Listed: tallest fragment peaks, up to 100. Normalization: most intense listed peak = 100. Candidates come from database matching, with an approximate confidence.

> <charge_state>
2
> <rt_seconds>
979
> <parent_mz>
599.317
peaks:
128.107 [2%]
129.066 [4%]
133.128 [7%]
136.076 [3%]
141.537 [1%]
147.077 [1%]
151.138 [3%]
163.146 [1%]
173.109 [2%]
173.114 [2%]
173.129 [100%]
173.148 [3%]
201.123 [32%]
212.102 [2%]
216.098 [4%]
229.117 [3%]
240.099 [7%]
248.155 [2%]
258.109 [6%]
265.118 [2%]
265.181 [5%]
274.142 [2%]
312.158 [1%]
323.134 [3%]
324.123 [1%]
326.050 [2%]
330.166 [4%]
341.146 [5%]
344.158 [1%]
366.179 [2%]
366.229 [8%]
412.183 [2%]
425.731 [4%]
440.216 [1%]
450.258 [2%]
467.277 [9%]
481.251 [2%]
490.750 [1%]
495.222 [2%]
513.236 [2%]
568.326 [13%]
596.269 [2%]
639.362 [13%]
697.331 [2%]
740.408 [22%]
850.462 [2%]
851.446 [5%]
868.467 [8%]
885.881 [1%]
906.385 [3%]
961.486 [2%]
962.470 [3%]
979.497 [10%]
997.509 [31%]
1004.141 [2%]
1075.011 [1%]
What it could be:
- TVEQTATTTNK(+4) (prob. 99%)
Modifications: a SILAC label on K11 | Formula: C48H80[2H]4N14O21 | Explained intensity: 83% | Cleavages seen: 9 of 10 | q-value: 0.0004 | Source protein: U2 small nuclear ribonucleoprotein B'' (SNRPB2, P08579) | Protein positions: 112-122 | Precursor neutral mass: 1196.619 Da
Identified fragments:
ion	m/z
y1-H2O	133.128
y1	151.138
a2	173.129
b2	201.123
internal TN	216.098
internal VE	229.117
internal EQ-H2O	240.099
y2-NH3	248.155
internal EQ	258.109
y2	265.181
internal TAT	274.142
b3-H2O	312.158
b3	330.166
y3	366.229
y8-H2O^2	425.731
b4-H2O	440.216
y4	467.277
y9-NH3^2	490.750
y5	568.326
y6	639.362
y7	740.408
y8-H2O	850.462
y8-NH3	851.446
y8	868.467
y9-H2O	979.497
y9	997.509

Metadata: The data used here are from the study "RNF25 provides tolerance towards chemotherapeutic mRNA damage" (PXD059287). Organism: Homo sapiens. Sample conditions: strain: HAP1; material: cells; dose: 5 µM; time: 4 hours; extract: diGly (ubiquitin remnant) peptide enrichment. Digestion of the proteins employed trypsin. The instrument in this experiment was Q Exactive Plus; ions were fragmented by HCD.